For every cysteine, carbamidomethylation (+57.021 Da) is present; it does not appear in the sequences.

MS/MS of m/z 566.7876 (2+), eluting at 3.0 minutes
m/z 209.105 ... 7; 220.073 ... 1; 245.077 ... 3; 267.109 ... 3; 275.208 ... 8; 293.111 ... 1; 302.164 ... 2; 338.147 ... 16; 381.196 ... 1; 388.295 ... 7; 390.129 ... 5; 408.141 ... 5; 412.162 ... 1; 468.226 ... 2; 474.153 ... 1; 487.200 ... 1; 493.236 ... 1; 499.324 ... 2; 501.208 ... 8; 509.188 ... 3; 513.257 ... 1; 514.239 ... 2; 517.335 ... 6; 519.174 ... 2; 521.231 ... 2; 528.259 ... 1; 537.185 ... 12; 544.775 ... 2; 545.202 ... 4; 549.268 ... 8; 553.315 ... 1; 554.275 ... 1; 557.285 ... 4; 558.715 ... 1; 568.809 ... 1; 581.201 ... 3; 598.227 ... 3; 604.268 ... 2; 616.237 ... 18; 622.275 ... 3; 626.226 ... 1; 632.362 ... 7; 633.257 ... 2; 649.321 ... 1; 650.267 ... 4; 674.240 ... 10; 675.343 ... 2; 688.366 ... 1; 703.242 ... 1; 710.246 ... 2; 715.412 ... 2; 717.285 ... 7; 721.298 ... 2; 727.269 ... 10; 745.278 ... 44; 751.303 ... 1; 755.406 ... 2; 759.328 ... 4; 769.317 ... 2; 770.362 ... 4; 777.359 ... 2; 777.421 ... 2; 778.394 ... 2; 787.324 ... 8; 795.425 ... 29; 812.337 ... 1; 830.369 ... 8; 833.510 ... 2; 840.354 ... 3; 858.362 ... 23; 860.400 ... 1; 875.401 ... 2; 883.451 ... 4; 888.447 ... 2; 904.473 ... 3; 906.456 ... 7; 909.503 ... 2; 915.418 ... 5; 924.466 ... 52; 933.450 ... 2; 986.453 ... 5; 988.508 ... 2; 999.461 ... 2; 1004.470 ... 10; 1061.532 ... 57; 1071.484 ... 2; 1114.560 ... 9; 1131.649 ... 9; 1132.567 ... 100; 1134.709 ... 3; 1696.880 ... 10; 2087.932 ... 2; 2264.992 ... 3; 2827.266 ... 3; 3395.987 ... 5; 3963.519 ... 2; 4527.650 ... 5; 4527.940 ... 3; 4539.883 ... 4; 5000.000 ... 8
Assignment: AHEYDEIKK (99%)
Molecular formula: C50H77N13O17
Monoisotopic mass: 1131.5560 Da
Bonds covered: 8 of 8
Neutral mass: 1131.561 Da
Interpreted peaks: 209.105 b(2), 245.077 internal DE, 267.109 internal HE, 275.208 y(2), 293.111 internal EY, 338.147 b(3), 388.295 y(3), 390.129 internal EYD-18, 408.141 internal EYD, 499.324 y(4)-18, 501.208 b(4), 517.335 y(4), 537.185 internal EYDE, 545.202 internal HEYD, 598.227 b(5)-18, 616.237 b(5), 632.362 y(5), 717.285 a(6), 727.269 b(6)-18, 745.278 b(6), 777.421 y(6)-18, 778.394 y(6)-17, 795.425 y(6), 830.369 a(7), 840.354 b(7)-18, 858.362 b(7), 906.456 y(7)-18, 924.466 y(7), 986.453 b(8), 1061.532 y(8), 1132.567 precursor

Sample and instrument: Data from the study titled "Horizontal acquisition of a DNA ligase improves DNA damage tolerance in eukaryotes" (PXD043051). The specimen is from Adineta vaga. The sample: material: whole animal soluble protein extract. The proteins had been digested by trypsin. Instrument for these spectra: timsTOF Pro.